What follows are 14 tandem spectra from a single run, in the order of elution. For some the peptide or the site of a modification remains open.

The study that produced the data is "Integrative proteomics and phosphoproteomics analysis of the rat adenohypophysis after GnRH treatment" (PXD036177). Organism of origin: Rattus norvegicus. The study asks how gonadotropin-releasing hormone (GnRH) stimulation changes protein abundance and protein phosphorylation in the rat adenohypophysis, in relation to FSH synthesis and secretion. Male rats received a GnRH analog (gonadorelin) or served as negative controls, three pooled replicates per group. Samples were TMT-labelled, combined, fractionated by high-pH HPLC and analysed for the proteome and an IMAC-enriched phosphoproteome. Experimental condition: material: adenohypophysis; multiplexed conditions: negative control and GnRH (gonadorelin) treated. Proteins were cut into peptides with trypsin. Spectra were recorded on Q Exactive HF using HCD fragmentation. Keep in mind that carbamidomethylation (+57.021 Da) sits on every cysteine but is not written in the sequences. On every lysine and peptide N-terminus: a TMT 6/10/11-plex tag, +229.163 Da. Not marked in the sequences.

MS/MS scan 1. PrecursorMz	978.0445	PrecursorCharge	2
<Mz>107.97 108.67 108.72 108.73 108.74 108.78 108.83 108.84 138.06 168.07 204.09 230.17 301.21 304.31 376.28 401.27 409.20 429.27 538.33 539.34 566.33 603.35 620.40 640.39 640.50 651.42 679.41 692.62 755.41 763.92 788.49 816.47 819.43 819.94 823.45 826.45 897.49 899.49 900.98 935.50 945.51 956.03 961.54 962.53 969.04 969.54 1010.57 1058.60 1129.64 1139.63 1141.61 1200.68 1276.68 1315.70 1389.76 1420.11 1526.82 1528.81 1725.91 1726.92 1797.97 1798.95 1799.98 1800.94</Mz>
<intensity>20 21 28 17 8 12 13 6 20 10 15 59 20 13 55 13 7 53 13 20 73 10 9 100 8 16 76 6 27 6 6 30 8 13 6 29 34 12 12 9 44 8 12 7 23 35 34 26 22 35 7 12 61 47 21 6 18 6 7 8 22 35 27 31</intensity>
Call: AQHLHQ[+0.9840]LAADTYK (prob. 99%)
Share of listed intensity explained: 70% | Taxon: Rattus norvegicus | Measured neutral mass: 1954.074 Da
Assigned peaks:
- 640.39: y3
- 679.41: b4
- 566.33: b3
- 1276.68: y9
- 230.17: intact tag
- 376.28: y1
- 429.27: b2
- 1315.70: b10
- 945.51: b6
- 969.54: precursor-17^2
- 1139.63: y8
- 1010.57: y7
- 897.49: y6
- 816.47: b5
- 826.45: y5
- 755.41: y4
- 1058.60: b7
- 969.04: precursor-18^2
- 1129.64: b8
- 1389.76: y10
- 301.21: b1
- 539.34: y2
- 1526.82: y11
- 651.42: a4
- 538.33: a3
- 401.27: a2
- 819.94: y12-17^2 13C
- 1200.68: b9
- 819.43: y12-17^2
- 763.92: y11^2

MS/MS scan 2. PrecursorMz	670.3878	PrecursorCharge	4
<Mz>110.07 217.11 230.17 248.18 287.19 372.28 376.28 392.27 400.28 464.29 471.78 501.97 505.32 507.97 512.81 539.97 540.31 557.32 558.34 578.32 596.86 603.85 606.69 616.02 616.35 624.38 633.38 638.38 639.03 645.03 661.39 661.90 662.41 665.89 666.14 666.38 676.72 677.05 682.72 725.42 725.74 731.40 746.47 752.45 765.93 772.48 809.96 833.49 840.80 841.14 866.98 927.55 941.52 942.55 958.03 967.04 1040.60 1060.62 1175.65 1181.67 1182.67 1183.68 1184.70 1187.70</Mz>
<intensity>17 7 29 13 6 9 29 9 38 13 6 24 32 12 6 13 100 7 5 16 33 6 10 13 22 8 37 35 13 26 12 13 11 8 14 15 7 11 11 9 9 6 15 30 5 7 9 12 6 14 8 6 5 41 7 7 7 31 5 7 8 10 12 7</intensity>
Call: SKPMKEDN[+0.9840]NLSLQEK (prob. 90%); SKPMKEDNN[+0.9840]LSLQEK (prob. 5%)
Too few site-determining ions to place the modification firmly.
Share of listed intensity explained: 48% | Taxon: Rattus norvegicus | Measured neutral mass: 2677.522 Da
Assigned peaks for the leading candidate:
- 540.31: b8^3
- 633.38: y3
- 505.32: y2
- 1060.62: y7
- 752.45: b7^2
- 230.17: intact tag
- 376.28: y1
- 645.03: b11^3
- 501.97: b7^3
- 616.35: y3-17
- 578.32: b9^3
- 746.47: y4
- 616.02: b10^3
- 833.49: y5
- 682.72: b12^3
- 809.96: b8^2
- 866.98: b9^2
- 967.04: b11^2
- 1181.67: y14^2
- 958.03: b11-18^2
- 1175.65: y8

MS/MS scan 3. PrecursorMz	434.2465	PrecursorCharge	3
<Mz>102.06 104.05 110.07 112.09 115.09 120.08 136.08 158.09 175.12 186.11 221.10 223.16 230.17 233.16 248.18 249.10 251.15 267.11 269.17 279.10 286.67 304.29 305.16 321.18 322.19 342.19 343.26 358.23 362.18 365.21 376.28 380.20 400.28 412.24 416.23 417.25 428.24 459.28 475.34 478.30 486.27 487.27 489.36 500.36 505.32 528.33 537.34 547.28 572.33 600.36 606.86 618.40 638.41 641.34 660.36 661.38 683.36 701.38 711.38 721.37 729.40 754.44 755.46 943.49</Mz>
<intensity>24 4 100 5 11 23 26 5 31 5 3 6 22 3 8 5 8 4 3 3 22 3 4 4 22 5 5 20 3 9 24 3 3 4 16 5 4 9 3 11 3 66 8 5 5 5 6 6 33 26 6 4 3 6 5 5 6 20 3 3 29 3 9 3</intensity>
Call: QEIQ[+0.9840]HLFR (prob. 99%)
Share of listed intensity explained: 66% | Taxon: Rattus norvegicus | Measured neutral mass: 1299.718 Da
Assigned peaks:
- 110.07: imm(H)
- 487.27: b2
- 572.33: y4
- 175.12: y1
- 729.40: b4
- 600.36: b3
- 102.06: imm(E)
- 120.08: imm(F)
- 286.67: y4^2
- 230.17: intact tag
- 322.19: y2
- 358.23: b1
- 701.38: y5
- 459.28: a2
- 251.15: HL internal
- 223.16: HL-28 internal
- 158.09: y1-17
- 112.09: imm(R-17)
- 267.11: Q[+0.9840]H internal
- 305.16: y2-17
- 428.24: precursor-18^3
- 943.49: y7
- 711.38: b4-18

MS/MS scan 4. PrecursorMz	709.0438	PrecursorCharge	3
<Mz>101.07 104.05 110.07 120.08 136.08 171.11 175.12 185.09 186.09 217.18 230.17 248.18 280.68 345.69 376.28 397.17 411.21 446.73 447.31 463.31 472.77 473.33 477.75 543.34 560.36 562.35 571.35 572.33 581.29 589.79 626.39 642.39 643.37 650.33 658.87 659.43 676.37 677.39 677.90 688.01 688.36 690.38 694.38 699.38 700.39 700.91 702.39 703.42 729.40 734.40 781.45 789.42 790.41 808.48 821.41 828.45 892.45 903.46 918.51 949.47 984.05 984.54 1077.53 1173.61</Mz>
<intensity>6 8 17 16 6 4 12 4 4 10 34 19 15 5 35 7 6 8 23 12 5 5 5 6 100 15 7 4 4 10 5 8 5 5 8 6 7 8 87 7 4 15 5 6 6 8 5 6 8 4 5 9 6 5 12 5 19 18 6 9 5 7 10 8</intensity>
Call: ALEM[+15.9949]MAGQTTDAVPSK with an M+1 precursor (prob. 99%)
Share of listed intensity explained: 41% | Taxon: Rattus norvegicus | Measured neutral mass: 2124.110 Da (M+1 peak)
Assigned peaks:
- 560.36: y3
- 376.28: y1
- 230.17: intact tag
- 892.45: b6
- 903.46: y15-18^2
- 280.68: y3^2
- 690.38: b4
- 463.31: y2
- 821.41: b5
- 1077.53: b8
- 949.47: b7
- 104.05: imm(M)
- 101.07: imm(Q)
- 543.34: b3
- 659.43: y4
- 828.45: b6-64

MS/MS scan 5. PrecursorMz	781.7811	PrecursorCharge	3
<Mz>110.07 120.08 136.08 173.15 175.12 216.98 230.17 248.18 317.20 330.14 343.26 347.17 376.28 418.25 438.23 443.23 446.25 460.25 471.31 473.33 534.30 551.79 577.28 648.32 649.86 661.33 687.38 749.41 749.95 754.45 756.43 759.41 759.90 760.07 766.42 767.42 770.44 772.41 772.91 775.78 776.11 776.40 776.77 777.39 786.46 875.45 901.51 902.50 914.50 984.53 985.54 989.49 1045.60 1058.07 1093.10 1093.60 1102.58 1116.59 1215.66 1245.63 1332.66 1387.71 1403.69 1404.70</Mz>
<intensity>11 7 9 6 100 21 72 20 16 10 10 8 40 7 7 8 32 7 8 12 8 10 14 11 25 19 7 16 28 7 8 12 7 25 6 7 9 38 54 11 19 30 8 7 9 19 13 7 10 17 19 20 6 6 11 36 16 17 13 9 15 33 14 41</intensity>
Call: no reliable match
Measured neutral mass: 2342.321 Da

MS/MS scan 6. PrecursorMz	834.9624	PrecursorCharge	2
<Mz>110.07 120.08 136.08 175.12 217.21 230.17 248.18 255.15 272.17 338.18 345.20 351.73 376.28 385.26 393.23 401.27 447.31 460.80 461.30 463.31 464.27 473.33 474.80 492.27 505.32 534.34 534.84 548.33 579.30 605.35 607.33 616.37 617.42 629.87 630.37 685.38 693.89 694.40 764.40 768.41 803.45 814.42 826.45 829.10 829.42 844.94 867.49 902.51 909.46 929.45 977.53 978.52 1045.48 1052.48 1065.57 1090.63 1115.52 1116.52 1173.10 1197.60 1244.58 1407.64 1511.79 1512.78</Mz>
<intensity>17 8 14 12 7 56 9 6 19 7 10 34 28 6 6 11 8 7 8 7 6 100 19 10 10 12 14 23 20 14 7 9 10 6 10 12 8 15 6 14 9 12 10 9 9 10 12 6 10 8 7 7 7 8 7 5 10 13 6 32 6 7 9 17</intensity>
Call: YADIGGMDIQK (prob. 55%)
Measured neutral mass: 1667.910 Da
Assigned peaks:
- 230.17: intact tag
- 376.28: y1
- 579.30: b3
- 136.08: imm(Y)
- 617.42: y3
- 1052.48: b8
- 977.53: y7
- 464.27: b2
- 393.23: b1

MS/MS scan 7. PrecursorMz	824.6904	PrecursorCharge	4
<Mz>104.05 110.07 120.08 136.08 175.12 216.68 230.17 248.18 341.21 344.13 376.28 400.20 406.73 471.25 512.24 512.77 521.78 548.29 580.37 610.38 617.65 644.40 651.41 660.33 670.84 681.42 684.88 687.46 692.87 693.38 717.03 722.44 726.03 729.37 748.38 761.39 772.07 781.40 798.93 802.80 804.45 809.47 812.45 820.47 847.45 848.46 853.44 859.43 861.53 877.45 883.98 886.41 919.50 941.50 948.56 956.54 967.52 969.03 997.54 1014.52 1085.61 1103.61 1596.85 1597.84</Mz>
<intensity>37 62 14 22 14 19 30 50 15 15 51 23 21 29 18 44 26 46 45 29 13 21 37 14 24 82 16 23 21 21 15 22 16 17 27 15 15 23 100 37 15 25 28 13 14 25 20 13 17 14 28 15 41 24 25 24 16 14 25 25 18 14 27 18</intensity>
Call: SPPVAMETASTGVAAVPDALDHSSSPTLK with an M+1 precursor (prob. 99%)
Share of listed intensity explained: 42% | Taxon: Rattus norvegicus | Measured neutral mass: 3294.732 Da (M+1 peak)
Assigned peaks:
- 798.93: y13^2
- 681.42: b5
- 110.07: imm(H)
- 376.28: y1
- 919.50: y16^2
- 104.05: imm(M)
- 230.17: intact tag
- 610.38: b4
- 883.98: y15^2
- 812.45: b6
- 1596.85: y13
- 997.54: y18^2
- 848.46: y14^2
- 948.56: y7
- 941.50: b7
- 687.46: y4
- 1085.61: y8
- 512.24: PDALD internal
- 861.53: y6
- 969.03: y17^2

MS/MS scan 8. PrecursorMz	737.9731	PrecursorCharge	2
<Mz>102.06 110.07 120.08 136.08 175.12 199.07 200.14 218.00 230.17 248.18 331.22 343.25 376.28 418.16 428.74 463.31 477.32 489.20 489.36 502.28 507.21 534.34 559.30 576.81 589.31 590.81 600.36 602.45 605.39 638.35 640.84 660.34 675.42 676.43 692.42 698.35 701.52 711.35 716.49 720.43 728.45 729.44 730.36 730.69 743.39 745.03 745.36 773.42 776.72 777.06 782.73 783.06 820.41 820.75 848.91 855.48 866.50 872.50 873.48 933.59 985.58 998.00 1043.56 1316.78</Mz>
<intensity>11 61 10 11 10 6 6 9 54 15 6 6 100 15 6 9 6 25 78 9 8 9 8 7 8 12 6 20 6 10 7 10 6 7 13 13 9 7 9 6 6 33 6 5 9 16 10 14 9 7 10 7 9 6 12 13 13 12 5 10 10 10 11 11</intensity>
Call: TEEAIVLLK with an M+1 precursor (prob. 99%)
Share of listed intensity explained: 37% | Measured neutral mass: 1473.932 Da (M+1 peak)
Assigned peaks:
- 376.28: y1
- 489.36: y2
- 230.17: intact tag
- 602.45: y3
- 773.42: b5
- 872.50: b6
- 102.06: imm(E)
- 985.58: b7
- 660.34: b4
- 701.52: y4
- 589.31: b3
- 331.22: b1

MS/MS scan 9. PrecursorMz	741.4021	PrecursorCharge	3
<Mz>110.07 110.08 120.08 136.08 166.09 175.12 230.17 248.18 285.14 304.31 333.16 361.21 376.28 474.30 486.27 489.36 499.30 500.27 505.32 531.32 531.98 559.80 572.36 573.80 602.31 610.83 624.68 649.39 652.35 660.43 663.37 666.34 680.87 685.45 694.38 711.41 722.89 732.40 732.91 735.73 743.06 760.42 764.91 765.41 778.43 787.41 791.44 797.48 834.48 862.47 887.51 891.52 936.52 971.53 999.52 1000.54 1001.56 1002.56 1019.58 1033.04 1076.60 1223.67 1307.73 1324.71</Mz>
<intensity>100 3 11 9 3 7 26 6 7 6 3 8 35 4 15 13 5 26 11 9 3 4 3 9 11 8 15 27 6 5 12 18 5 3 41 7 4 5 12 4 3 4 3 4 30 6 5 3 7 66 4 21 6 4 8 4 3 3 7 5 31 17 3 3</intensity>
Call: MLGYPAHFGQLECLK (prob. 99%)
Share of listed intensity explained: 75% | Taxon: Rattus norvegicus | Measured neutral mass: 2221.184 Da
Assigned peaks:
- 110.07: imm(H)
- 862.47: b6
- 694.38: b4
- 376.28: y1
- 1076.60: y7
- 778.43: y4
- 649.39: y3
- 230.17: intact tag
- 500.27: b7^2
- 891.52: y5
- 666.34: b10^2
- 1223.67: y8
- 489.36: y2
- 602.31: b9^2
- 120.08: imm(F)
- 573.80: b8^2
- 136.08: imm(Y)
- 531.32: b3
- 361.21: b1
- 285.14: HF internal
- 1019.58: y6
- 834.48: a6
- 787.41: b12^2
- 791.44: b5
- 680.87: y9^2
- 765.41: y11^2 13C
- 735.73: precursor-17^3
- 474.30: b2
- 760.42: y4-18
- 1002.56: y6-18 13C
- 333.16: FGQ internal
- 764.91: y11^2
- 1001.56: y6-18

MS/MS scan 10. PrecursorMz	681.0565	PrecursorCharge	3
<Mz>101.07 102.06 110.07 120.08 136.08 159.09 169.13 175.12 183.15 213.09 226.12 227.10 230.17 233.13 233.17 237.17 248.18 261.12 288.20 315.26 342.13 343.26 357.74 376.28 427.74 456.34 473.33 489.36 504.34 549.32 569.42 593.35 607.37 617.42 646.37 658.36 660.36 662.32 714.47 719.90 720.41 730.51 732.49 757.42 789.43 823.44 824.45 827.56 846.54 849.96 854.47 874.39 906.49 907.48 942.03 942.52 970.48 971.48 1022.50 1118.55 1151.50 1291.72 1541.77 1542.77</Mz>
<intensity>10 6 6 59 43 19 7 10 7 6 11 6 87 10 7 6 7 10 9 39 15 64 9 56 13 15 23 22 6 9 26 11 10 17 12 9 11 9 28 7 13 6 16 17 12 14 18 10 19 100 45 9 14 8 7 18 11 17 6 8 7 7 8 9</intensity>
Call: IPYFPANQEILQK, carrying a sodium ion in place of a proton (+21.982 Da) at an undetermined site (prob. 90%)
Taxon: Rattus norvegicus | Measured neutral mass: 2040.148 Da
Assigned peaks:
- 849.96: y12^2
- 230.17: intact tag
- 343.26: b1
- 120.08: imm(F)
- 376.28: y1
- 136.08: imm(Y)
- 315.26: a1
- 617.42: y3
- 646.37: y9^2
- 101.07: imm(Q)
- 1291.72: y9
- 719.90: y10^2
- 504.34: y2
- 730.51: y4

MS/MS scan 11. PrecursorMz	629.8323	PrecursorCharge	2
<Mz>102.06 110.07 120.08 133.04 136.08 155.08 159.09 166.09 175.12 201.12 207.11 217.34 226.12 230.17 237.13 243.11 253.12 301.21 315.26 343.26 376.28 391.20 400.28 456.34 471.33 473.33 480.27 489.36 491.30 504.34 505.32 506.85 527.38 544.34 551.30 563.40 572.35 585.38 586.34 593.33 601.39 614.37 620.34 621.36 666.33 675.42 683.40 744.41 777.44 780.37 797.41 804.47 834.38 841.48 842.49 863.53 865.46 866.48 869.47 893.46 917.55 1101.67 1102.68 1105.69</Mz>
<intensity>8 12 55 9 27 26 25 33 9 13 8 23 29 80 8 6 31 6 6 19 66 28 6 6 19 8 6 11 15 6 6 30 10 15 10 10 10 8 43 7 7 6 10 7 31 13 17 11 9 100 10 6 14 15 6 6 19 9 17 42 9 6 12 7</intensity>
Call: SYADNILSF (prob. 99%)
Share of listed intensity explained: 38% | Taxon: Rattus norvegicus | Measured neutral mass: 1257.650 Da
Assigned peaks:
- 780.37: b5
- 230.17: intact tag
- 120.08: imm(F)
- 893.46: b6
- 166.09: y1
- 666.33: b4
- 253.12: y2
- 136.08: imm(Y)
- 865.46: a6
- 551.30: b3
- 593.33: y5

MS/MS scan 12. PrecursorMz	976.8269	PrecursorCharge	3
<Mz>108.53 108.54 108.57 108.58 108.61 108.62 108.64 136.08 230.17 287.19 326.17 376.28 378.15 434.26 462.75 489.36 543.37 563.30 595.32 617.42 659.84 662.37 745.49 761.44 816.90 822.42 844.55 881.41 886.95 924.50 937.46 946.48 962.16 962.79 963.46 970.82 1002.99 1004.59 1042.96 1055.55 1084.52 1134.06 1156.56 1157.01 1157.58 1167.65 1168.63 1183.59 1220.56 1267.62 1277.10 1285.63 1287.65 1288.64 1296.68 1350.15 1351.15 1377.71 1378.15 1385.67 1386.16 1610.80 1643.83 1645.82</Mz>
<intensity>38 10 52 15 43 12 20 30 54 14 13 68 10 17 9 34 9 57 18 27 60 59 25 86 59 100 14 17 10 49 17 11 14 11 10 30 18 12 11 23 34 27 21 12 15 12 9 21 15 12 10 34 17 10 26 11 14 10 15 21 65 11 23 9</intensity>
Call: GFEVVYMTEPIDEYCVQQLK plus a sodium ion in place of a proton (+21.982 Da), site not determined (prob. 90%)
Measured neutral mass: 2927.459 Da
Assigned peaks:
- 822.42: y11^2
- 761.44: b5
- 376.28: y1
- 659.84: y8^2
- 662.37: b4
- 563.30: b3
- 230.17: intact tag
- 924.50: b6
- 1084.52: y15^2
- 489.36: y2
- 1285.63: b9
- 136.08: imm(Y)
- 970.82: precursor-18^3
- 1134.06: y16^2
- 617.42: y3
- 745.49: y4
- 1055.55: b7
- 1643.83: y11
- 1183.59: y17^2
- 1002.99: y14^2
- 937.46: y13^2
- 434.26: b2
- 844.55: y5
- 287.19: b1
- 326.17: PID internal
- 1004.59: y6
- 1267.62: b9-18
- 1167.65: y7
- 1610.80: b12
- 886.95: y12^2

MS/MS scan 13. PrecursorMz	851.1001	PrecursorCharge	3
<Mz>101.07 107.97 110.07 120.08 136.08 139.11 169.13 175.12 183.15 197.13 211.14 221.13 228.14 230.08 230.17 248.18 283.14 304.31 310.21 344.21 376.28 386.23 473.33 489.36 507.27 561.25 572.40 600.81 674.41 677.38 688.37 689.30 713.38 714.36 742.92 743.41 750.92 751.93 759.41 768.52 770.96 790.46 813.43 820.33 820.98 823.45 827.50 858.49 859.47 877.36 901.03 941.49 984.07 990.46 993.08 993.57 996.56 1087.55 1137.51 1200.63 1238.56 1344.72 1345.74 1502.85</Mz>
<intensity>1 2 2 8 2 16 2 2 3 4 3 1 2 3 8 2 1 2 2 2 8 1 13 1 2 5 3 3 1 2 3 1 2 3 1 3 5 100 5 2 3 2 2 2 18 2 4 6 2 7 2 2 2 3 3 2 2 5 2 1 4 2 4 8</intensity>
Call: TLEDAVNN[+0.9840]IITFLGMQPCER (prob. 60%); TLEDAVN[+0.9840]NIITFLGMQPCER (prob. 35%)
Too few site-determining ions to place the modification firmly.
Taxon: Rattus norvegicus | Measured neutral mass: 2550.278 Da
Assigned peaks for the leading candidate:
- 230.17: intact tag
- 120.08: imm(F)
- 877.36: y7
- 858.49: b6
- 561.25: y4
- 1087.55: b8
- 759.41: b5
- 1238.56: y10
- 990.46: y8
- 688.37: b4
- 175.12: y1
- 1137.51: y9
- 820.33: y6
- 101.07: imm(Q)
- 689.30: y5
- 1200.63: b9

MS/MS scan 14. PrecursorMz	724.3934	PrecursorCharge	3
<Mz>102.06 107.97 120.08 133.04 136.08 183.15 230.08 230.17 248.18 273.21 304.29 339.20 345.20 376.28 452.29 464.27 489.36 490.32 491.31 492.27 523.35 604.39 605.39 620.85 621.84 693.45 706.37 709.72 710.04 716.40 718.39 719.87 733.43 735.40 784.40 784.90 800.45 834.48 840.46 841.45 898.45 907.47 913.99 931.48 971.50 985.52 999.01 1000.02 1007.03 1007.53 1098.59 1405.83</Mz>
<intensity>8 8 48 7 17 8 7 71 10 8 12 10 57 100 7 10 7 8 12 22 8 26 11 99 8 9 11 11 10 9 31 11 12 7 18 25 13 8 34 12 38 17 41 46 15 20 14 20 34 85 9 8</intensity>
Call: unknown
Measured neutral mass: 2170.158 Da